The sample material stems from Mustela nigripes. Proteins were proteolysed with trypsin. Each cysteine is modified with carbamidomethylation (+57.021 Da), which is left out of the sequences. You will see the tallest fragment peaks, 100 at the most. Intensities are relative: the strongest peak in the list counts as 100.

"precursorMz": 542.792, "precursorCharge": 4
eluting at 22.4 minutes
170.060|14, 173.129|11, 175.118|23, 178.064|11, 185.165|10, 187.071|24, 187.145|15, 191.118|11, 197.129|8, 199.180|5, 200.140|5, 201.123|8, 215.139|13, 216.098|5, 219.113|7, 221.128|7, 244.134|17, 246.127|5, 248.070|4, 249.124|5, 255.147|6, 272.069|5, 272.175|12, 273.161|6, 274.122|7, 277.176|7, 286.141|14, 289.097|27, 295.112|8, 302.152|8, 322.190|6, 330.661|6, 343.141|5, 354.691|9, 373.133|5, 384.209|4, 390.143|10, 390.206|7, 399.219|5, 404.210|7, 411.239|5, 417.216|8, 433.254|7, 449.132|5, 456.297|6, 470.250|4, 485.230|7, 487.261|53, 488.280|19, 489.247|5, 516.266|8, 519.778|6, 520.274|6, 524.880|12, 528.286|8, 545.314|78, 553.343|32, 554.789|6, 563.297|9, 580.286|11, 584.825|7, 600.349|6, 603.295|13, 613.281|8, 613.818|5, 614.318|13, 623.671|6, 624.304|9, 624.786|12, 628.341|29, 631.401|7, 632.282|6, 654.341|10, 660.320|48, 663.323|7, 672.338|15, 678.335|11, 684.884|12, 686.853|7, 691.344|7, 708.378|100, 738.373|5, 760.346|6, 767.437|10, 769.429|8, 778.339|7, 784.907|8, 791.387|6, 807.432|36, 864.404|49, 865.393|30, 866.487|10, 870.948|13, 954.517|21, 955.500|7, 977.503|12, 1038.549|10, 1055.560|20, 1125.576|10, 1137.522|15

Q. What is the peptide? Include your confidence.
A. {"WLKDQELSSREPVLPSQR": "very high, 99%"}

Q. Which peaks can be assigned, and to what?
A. 175.118 = y1, 244.134 = y4(2+), 272.175 = a2, 390.206 = y3, 411.239 = b3-NH3, 487.261 = y4, 584.825 = y10(2+), 600.349 = y5, 613.818 = b10-NH3(2+), 623.671 = y16(3+), 628.341 = y11(2+), 678.335 = b11-NH3(2+), 684.884 = y12(2+), 686.853 = b11(2+), 784.907 = b13(2+), 870.948 = y15(2+)